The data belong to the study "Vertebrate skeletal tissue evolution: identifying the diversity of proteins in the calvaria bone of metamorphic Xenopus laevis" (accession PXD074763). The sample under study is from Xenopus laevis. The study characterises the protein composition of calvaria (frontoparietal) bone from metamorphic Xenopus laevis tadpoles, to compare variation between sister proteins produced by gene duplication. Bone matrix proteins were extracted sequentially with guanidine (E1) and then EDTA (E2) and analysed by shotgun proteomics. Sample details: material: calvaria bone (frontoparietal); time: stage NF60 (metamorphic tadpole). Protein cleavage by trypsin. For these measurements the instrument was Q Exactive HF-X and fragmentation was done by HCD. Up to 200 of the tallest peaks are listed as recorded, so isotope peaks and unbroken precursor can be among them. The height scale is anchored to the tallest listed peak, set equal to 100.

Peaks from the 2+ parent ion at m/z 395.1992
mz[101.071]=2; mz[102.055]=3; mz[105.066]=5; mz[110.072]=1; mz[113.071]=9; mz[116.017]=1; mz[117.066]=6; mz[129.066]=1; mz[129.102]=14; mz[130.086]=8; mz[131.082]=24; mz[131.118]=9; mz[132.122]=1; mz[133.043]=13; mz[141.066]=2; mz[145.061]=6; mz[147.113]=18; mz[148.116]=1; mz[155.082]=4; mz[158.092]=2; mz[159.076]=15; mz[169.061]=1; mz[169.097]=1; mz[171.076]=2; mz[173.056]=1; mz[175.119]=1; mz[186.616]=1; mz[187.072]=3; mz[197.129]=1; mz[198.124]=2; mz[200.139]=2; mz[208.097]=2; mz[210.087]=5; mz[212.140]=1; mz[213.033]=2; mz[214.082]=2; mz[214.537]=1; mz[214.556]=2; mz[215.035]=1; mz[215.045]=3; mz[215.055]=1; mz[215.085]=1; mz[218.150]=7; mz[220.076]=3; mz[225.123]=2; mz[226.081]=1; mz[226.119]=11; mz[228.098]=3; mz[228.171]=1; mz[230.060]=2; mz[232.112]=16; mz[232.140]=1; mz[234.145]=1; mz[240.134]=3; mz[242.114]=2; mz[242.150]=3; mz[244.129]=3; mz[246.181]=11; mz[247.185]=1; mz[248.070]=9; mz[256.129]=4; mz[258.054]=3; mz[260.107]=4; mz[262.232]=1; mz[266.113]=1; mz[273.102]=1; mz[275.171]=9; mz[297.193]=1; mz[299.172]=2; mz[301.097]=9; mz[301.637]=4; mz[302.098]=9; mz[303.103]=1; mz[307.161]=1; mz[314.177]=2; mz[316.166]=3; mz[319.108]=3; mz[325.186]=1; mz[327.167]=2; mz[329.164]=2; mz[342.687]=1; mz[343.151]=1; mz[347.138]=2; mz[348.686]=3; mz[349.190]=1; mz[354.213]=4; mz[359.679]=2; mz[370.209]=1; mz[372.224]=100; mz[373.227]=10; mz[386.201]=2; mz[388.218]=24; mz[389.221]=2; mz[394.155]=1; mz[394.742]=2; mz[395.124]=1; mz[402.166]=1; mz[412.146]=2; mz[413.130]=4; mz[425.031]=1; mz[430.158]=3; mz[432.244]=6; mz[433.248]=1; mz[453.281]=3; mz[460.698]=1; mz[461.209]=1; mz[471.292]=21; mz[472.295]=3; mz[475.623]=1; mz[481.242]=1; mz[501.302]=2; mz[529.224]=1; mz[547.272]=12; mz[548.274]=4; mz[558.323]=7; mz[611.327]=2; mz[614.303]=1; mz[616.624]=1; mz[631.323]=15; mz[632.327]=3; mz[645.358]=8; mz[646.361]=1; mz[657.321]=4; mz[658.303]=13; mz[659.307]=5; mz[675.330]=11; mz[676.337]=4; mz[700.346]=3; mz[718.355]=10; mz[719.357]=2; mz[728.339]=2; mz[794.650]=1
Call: ASC(+57.02)VPGAK, probability 99%
PTMs: carbamidomethylation on C3 | Elemental formula: C32H56N10O11S | Error: -1.6 ppm
Labelled peaks: 147.11: y1 +K, 218.15: y2 +A, 275.17: y3 +G, 372.22: y4 +P, 186.62: y4^2, 471.29: y5 +V, 631.32: y6 +C(+57.02), 316.17: y6^2, 718.36: y7 +S, 359.68: y7^2, 159.08: b2 +AS, 319.11: b3 +C(+57.02), 129.10: y1-18, 130.09: y1-17, 200.14: y2-18, 354.21: y4-18, 614.30: y6-17, 700.35: y7-18, 141.07: b2-18, 301.10: b3-18, 131.08: a2, 101.07: internal GA-28, 129.07: internal GA, 155.08: internal PG, 197.13: internal VP, 220.08: internal SC(+57.02)-28, 226.12: internal PGA, 230.06: internal SC(+57.02)-18, 232.11: internal C(+57.02)V-28, 248.07: internal SC(+57.02), 260.11: internal C(+57.02)V, 325.19: internal VPGA, 347.14: internal SC(+57.02)V, 133.04: imm(C(cam)), 148.12: y1 iso1, 373.23: y4 iso1, 472.30: y5 iso1, 632.33: y6 iso1, 719.36: y7 iso1